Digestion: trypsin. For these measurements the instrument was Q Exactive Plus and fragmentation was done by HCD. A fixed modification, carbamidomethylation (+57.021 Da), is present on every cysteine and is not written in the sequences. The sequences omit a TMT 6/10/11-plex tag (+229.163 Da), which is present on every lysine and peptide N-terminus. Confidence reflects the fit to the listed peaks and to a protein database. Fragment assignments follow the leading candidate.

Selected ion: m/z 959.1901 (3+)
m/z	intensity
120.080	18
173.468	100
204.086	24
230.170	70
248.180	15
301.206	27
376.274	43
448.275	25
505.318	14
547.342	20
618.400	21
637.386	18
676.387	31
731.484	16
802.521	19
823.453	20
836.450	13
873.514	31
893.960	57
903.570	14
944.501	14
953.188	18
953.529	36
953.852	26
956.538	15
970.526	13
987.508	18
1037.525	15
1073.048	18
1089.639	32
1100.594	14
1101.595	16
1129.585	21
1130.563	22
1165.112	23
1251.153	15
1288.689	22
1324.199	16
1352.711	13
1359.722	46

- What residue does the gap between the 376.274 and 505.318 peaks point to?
  For a gap of 129.044, the match is glutamate (E), with residue mass 129.043.

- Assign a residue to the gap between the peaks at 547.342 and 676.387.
  A residue mass of 129.043, that of glutamate (E), matches the observed gap of 129.045.

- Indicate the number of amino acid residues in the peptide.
  18 residues in total.

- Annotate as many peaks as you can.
  y_1+ +K 376.274
y_2+ +E 505.318
y_3+ +L 618.400
y_4+ +L 731.484
y_5+ +A 802.521
y_6+ +T 903.570
y_7+ +W 1089.639
y_11++ 873.514
y_12++ +C 953.529
y_14++ +FF 1100.594
y_15++ +E 1165.112
b_1+ +A 301.206
b_2+ +F 448.275
b_3+ +V 547.342
b_4+ +E 676.387
b_5+ +F 823.453
b_6+ +F 970.526
b_10++ 836.450
b_11++ +D 893.960
b_13++ +WT 1037.525
b_14++ +A 1073.048
b_15++ +L 1129.585
prec-H2O+++ 953.188
int. PSKDWT 944.501
immonium F 120.080
whole tag 230.170

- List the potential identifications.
  1) AFVEFFCPSKDWTALLEK (confidence 99%)

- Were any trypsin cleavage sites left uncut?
  missed=1; after K10.

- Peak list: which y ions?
  y1, y2, y3, y4, y5, y6, y7, y11, y12, y14 and y15.